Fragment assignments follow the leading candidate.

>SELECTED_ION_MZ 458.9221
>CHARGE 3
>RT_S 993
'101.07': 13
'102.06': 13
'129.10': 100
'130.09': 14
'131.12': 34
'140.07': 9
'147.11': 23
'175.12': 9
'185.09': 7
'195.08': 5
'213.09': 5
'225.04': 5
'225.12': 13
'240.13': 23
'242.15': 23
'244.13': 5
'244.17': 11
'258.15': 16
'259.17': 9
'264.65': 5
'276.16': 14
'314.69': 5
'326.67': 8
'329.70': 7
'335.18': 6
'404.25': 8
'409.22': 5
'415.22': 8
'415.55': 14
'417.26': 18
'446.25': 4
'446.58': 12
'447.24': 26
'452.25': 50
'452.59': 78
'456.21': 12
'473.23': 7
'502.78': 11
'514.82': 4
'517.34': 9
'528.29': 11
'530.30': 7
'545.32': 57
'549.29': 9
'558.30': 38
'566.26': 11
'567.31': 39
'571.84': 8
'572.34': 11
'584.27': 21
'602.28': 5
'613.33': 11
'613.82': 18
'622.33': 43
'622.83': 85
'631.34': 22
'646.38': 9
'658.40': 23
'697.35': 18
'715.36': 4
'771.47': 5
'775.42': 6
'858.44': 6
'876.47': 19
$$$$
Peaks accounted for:
y1	147.11
y2	276.16
y3	404.25
y4	517.34
y4^2	259.17
y5	646.38
y6	775.42
y7	876.47
y8^2	502.78
y9^2	567.31
y10^2	631.34
b2	242.15
y1-18	129.10
y1-17	130.09
y2-18	258.15
y5-18^2	314.69
y9-18^2	558.30
y10-18^2	622.33
y10-17^2	622.83
b2-17	225.12
immonium Q	101.07
immonium E	102.06
Match: LQEKTEELKEK - secure, 99%
PTMs: none
Molecular formula: C59H103N15O22
Theoretical neutral mass: 1373.7402 Da
Precursor error: +3.1 ppm
Protein match: Unconventional myosin-Vc (MYO5C, Q9NQX4)
Position in protein: 979-989
Organism: Homo sapiens
Observed mass: 1373.744 Da
Residues the ladder does not order: none

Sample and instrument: Derived from Homo sapiens. Recorded for this sample: strain: HUVEC; material: endothelial cell lysate immunoprecipitate; treatment: VEGF; time: 60 min; method: nanoLC-MS/MS Q Exactive, label-free DDA. Digestion enzyme: trypsin. The method of fragmentation was HCD.